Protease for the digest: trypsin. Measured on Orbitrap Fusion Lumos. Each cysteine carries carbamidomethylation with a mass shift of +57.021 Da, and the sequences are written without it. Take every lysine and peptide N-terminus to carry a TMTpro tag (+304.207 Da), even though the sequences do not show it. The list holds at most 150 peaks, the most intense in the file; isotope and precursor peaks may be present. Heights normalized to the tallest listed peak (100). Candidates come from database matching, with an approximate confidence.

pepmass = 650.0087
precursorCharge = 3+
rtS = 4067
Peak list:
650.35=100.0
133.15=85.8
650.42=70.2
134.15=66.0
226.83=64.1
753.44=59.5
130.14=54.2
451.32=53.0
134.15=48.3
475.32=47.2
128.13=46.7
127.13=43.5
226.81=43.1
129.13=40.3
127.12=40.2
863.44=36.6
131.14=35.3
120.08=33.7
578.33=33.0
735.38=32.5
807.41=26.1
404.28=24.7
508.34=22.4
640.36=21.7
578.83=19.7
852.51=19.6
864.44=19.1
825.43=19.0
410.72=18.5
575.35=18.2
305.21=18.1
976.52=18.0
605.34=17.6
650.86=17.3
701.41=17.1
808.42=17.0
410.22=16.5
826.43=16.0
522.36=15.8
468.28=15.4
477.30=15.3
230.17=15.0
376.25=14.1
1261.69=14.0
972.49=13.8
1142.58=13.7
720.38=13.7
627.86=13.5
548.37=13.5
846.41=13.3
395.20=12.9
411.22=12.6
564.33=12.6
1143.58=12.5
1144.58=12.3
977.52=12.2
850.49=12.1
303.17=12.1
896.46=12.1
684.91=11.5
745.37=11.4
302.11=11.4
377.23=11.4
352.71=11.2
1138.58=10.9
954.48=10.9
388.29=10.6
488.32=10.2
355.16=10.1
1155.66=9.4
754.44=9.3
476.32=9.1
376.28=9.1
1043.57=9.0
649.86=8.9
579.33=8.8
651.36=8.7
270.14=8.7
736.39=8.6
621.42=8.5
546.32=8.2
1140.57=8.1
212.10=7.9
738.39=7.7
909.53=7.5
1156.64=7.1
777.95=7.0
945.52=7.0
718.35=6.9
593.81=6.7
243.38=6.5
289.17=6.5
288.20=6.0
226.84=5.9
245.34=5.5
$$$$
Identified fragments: 288.20: y2 +IR | 488.32: y4 +SI | 575.35: y5 +S | 735.38: y6 +C | 863.44: y7 +Q | 976.52: y8 +L | 376.25: b1 +A | 477.30: b2 +T | 564.33: b3 +S | 738.39: b5 +SS | 825.43: b6 +S | 972.49: b7 +F | 718.35: y6-NH3 | 846.41: y7-NH3 | 546.32: b3-H2O | 720.38: b5-H2O | 807.41: b6-H2O | 954.48: b7-H2O | 120.08: F immonium | 305.21: tag ion | 127.12: reporter ion | 127.13: reporter ion | 128.13: reporter ion | 129.13: reporter ion | 130.14: reporter ion | 131.14: reporter ion | 133.15: reporter ion | 134.15: reporter ion | 134.15: reporter ion | 736.39: y6 isotope | 808.42: b6-H2O isotope | 826.43: b6 isotope | 864.44: y7 isotope | 977.52: y8 isotope
Ranked matches: {"ATSSSSFLQCSSIIR": "confident"}
Monoisotopic mass: 1947.0056 Da | Precursor mass error: -0.7 ppm | Explained intensity: 44% | Backbone bonds with an ion: 11 of 14 | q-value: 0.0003 | Precursor neutral mass: 1947.004 Da | Order not shown by the fragments: S12-I13, I14-R15